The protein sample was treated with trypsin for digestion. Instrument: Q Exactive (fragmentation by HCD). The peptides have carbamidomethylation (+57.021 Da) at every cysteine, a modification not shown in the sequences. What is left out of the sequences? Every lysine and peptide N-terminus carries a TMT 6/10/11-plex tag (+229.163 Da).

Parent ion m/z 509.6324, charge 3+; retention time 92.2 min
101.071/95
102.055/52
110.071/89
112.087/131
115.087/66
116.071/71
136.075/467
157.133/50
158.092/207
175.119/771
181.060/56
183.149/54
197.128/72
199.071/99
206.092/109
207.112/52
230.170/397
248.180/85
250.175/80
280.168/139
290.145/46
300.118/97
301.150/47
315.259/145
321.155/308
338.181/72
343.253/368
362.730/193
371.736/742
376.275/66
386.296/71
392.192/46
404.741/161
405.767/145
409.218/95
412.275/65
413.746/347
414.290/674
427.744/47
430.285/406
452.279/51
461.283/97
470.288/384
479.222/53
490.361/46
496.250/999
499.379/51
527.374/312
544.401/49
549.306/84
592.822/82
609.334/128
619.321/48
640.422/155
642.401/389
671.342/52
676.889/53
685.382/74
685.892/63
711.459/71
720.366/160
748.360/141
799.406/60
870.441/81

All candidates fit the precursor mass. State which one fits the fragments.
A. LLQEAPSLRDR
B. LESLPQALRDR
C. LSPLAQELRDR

C (LSPLAQELRDR).

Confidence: 0.99
Labelled peaks: 175.119 -> y1, 430.285 -> b2, 230.170 -> intact tag, 343.253 -> b1, 158.092 -> y1-NH3, 640.422 -> b4, 315.259 -> a1, 280.168 -> y4^2, 112.087 -> imm(R-NH3), 101.071 -> imm(Q), 549.306 -> y9^2, 592.822 -> y10^2, 870.441 -> y7-NH3, 711.459 -> b5, 412.275 -> b2-H2O, 799.406 -> y6-NH3, 676.889 -> b10^2, 102.055 -> imm(E), 671.342 -> y5-NH3, 290.145 -> y2